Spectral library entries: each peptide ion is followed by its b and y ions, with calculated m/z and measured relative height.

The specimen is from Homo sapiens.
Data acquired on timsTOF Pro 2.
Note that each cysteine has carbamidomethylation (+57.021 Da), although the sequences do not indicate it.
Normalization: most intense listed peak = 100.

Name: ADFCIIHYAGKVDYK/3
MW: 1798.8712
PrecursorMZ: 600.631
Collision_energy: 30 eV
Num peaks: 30
147.113 23 y1
310.176 100 y2
334.140 3 b3
355.198 19 y6 2+
390.716 18 y7 2+
425.203 31 y3
472.248 27 y8 2+
494.170 4 b4
524.271 16 y4
540.777 86 y9 2+
597.319 25 y10 2+
607.254 14 b5
652.366 23 y5
653.861 49 y11 2+
688.345 24 b12 2+
709.388 27 y6
720.339 10 b6
733.877 39 y12 2+
745.858 20 b13 2+
780.425 49 y7
807.411 23 y13 2+
857.397 6 b7
864.924 24 y14 2+
943.488 55 y8
1020.461 15 b8
1080.547 34 y9
1148.519 7 b10
1193.631 17 y10
1276.614 9 b11
1306.715 11 y11

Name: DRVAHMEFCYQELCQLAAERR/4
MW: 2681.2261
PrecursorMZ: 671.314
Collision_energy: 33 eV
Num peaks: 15
272.135 11 b2
331.220 11 y2
420.195 44 b7 2+
442.241 58 b4
558.801 42 y9 2+
579.300 100 b5
602.337 41 y5
623.322 35 y10 2+
687.351 66 y11 2+
768.883 33 y12 2+
843.480 25 y7
848.898 59 y13 2+
986.451 34 b8
1003.510 23 y8
1052.474 45 y16 2+

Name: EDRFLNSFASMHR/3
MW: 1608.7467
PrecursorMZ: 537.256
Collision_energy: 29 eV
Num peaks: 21
301.147 24 y5 2+
312.178 15 y2
388.190 6 b6 2+
401.178 13 b3
431.706 39 b7 2+
443.218 8 y3
530.250 69 y4
540.759 20 b9 2+
548.246 29 b4
584.275 7 b10 2+
601.287 100 y5
605.295 28 y10 2+
661.330 12 b5
748.356 28 y6
775.373 86 b6
835.388 6 y7
862.405 26 b7
949.431 20 y8
1009.474 16 b8
1062.515 5 y9
1080.511 30 b9

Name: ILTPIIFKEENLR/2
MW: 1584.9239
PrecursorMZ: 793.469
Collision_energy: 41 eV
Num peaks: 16
227.175 56 b2
328.223 22 b3
402.246 17 y3
425.276 42 b4
531.289 8 y4
538.360 48 b5
651.444 25 b6
660.331 87 y5
788.426 100 y6
935.495 52 y7
1048.579 73 y8
1055.650 39 b9
1258.715 75 y10
1298.735 19 b11
1359.763 40 y11
1472.847 9 y12

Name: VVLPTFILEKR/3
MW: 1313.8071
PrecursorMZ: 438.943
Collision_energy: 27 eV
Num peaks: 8
403.250 72 y6 2+
432.257 51 y3
502.300 100 y8 2+
545.341 81 y4
658.425 15 y5
805.493 69 y6
906.541 15 y7
1003.594 17 y8

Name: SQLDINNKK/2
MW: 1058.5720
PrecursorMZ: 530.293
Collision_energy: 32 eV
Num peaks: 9
275.208 19 y2
329.182 42 b3
389.251 47 y3
444.209 65 b4
503.294 38 y4
616.378 81 y5
671.336 44 b6
731.405 57 y6
844.489 100 y7

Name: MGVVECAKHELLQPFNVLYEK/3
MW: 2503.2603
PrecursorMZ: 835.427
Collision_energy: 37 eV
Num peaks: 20
288.138 65 b3
439.219 47 y3
505.271 56 y8 2+
516.249 31 b5
552.303 12 y4
571.260 12 b10 2+
627.802 44 b11 2+
684.344 98 b12 2+
748.373 32 b13 2+
815.435 100 y13 2+
912.483 36 y7
1009.535 64 y8
1059.538 31 y17 2+
1109.072 28 y18 2+
1115.063 33 b19 2+
1137.594 14 y9
1250.678 12 y10
1363.762 14 y11
1367.681 14 b12
1492.805 14 y12

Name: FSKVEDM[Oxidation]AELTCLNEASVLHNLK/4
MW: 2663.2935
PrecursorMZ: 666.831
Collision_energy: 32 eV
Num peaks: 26
363.203 27 b3
405.745 52 y7 2+
427.192 89 b7 2+
462.271 93 b4
462.710 57 b8 2+
511.299 100 y4
527.232 74 b9 2+
583.774 100 b10 2+
591.314 62 b5
619.349 44 y11 2+
624.383 27 y5
699.364 74 y12 2+
706.341 33 b6
723.451 58 y6
749.888 36 y13 2+
806.430 27 y14 2+
810.483 65 y7
853.376 57 b7
870.951 12 y15 2+
881.520 83 y8
924.413 26 b8
1010.563 19 y9
1053.456 32 b9
1124.606 43 y10
1166.540 12 b10
1237.690 25 y11

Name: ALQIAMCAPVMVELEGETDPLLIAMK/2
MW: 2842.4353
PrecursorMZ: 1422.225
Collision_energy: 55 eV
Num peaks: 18
349.190 13 y3
426.271 74 b4
462.274 39 y4
497.308 30 b5
575.359 64 y5
628.349 59 b6
785.495 13 y7
788.379 100 b7
859.416 49 b8
900.522 13 y8
1001.570 13 y9
1186.578 46 b11
1187.634 62 y11
1285.646 17 b12
1414.689 13 b13
1429.761 61 y13
1527.773 33 b14
1558.803 13 y14

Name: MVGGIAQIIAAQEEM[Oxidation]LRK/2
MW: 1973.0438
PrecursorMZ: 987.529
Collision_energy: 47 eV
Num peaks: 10
345.159 100 b4
458.243 52 b5
529.280 74 b6
657.339 22 b7
692.376 20 y5
770.423 90 b8
1020.514 22 y8
1091.551 56 y9
1204.635 20 y10
1445.778 94 y12

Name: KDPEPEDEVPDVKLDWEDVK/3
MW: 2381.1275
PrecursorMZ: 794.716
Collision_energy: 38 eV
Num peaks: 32
244.129 100 b2
246.181 9 y2
341.182 23 b3
361.208 26 y3
470.225 38 b4
470.698 42 b8 2+
490.251 17 y4
516.772 45 y8 2+
566.306 19 y9 2+
672.346 42 y11 2+
676.330 8 y5
721.880 40 y12 2+
786.401 32 y13 2+
791.357 35 y6
811.347 8 b7
843.915 45 y14 2+
853.910 20 b15 2+
904.441 17 y7
940.389 48 b8
956.962 50 y16 2+
1011.471 36 b17 2+
1021.484 18 y17 2+
1032.536 8 y8
1039.458 33 b9
1068.984 26 b18 2+
1070.010 20 y18 2+
1127.524 37 y19 2+
1131.604 8 y9
1246.631 20 y10
1251.538 35 b11
1343.684 19 y11
1350.606 39 b12

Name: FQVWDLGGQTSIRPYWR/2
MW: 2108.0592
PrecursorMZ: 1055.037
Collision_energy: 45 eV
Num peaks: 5
276.134 50 b2
621.314 100 y4
846.414 46 b7
1320.681 39 y11
1488.759 68 b13

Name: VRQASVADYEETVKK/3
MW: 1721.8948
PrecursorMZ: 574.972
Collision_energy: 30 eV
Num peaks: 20
271.656 79 b5 2+
374.276 34 y3
384.235 47 b3
448.740 28 y7 2+
455.272 27 b4
475.324 86 y4
506.253 14 y8 2+
541.772 13 y9 2+
542.305 100 b5
560.275 52 b10 2+
604.366 11 y5
641.373 56 b6
670.341 64 y12 2+
712.410 46 b7
733.409 11 y6
827.437 51 b8
896.472 23 y7
1011.499 44 y8
1082.536 11 y9
1119.543 13 b10

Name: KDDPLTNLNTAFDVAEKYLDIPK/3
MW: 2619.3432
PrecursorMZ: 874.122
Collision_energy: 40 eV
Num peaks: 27
244.166 55 y2
357.250 28 y3
359.156 46 b3
438.763 22 y7 2+
456.209 100 b4
538.803 8 y9 2+
556.783 39 b10 2+
569.293 22 b5
588.337 22 y10 2+
592.301 39 b11 2+
645.851 56 y11 2+
670.341 19 b6
719.385 34 y12 2+
748.424 22 y6
805.427 15 y14 2+
876.519 8 y7
897.468 9 b8
918.991 53 y16 2+
1011.511 36 b9
1018.502 44 b18 2+
1076.599 8 y9
1131.604 38 y20 2+
1175.667 34 y10
1183.595 38 b11
1189.100 41 b21 2+
1189.118 8 y21 2+
1290.694 18 y11